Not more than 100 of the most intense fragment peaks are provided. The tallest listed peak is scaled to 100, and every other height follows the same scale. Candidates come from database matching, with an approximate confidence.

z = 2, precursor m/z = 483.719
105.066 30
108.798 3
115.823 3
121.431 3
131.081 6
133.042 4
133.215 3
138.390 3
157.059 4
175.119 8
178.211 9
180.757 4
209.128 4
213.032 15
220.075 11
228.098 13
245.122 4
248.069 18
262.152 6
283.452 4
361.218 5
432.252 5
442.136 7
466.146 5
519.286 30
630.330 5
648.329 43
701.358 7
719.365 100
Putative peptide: SC(cam)AESAVSR
Reliability: 99%
Other candidates: nothing close
Explained intensity: 66%; Bond coverage: 7 of 8
Fragment matches: 175.119 y_1; 262.152 y_2; 361.218 y_3; 432.252 y_4; 519.286 y_5; 648.329 y_6; 719.365 y_7; 248.069 b_2; 245.122 y_2-NH3; 701.358 y_7-H2O; 220.075 a_2; 133.042 imm C(cam)

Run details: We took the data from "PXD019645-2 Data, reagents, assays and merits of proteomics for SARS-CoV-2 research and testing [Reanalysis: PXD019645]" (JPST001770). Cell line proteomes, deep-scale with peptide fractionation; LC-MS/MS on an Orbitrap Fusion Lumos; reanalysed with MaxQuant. The protease here was trypsin. Note that the instrument was Orbitrap Fusion Lumos.